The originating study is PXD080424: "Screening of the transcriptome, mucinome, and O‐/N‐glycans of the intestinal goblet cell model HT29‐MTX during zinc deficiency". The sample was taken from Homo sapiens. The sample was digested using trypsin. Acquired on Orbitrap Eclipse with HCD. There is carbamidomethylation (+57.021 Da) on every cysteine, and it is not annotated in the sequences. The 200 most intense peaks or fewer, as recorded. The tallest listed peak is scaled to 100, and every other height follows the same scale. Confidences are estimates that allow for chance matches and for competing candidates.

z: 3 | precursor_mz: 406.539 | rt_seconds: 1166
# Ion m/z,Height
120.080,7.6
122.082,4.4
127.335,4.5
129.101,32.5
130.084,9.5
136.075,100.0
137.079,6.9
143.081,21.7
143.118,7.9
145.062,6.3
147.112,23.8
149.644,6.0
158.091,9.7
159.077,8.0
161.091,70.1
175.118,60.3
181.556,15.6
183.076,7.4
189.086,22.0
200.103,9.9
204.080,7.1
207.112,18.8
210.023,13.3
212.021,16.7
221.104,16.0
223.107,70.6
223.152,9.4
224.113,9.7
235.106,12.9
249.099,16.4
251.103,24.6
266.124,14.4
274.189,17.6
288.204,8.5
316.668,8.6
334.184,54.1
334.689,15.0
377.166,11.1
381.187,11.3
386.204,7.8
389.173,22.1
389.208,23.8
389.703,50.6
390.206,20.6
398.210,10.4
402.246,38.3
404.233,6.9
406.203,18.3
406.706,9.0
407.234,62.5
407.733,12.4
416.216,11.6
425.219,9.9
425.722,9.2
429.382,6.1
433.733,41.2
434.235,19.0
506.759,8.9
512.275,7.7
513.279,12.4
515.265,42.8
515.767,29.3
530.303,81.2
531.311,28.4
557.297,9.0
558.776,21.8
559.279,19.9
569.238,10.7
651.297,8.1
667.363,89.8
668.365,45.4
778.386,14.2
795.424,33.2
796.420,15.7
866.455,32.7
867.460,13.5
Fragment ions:
175.118  y1 +R
274.189  y2 +V
402.246  y3 +Q
530.303  y4 +Q
667.363  y5 +H
334.184  y5(2+)
795.424  y6 +Q
398.210  y6(2+)
866.455  y7 +A
433.733  y7(2+)
515.265  y8(2+) +Y
558.776  y9(2+) +S
189.086  b2 +TS
158.091  y1-17
513.279  y4-17
778.386  y6-17
389.703  y6-17(2+)
425.219  y7-17(2+)
506.759  y8-17(2+)
161.091  a2
200.103  AQ internal
207.112  YA-28 internal
223.107  SY-28 internal
235.106  YA internal
251.103  SY internal
266.124  QH internal
136.075  immonium Y
137.079  immonium Y M+1
224.113  SY-28 internal M+1
334.689  y5(2+) M+1
390.206  y6-17(2+) M+1
425.722  y7-17(2+) M+1
434.235  y7(2+) M+1
515.767  y8(2+) M+1
531.311  y4 M+1
559.279  y9(2+) M+1
668.365  y5 M+1
796.420  y6 M+1
867.460  y7 M+1
Call: TSYAQHQQVR
Estimated confidence: near certain
Modified residues: none
Molecular formula: C51H80N18O17
Bonds covered: 9 of 9
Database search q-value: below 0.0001
Protein: Small ribosomal subunit protein eS1 (RPS3A, P61247)
Observed mass: 1216.595 Da
Residues the ladder does not order: none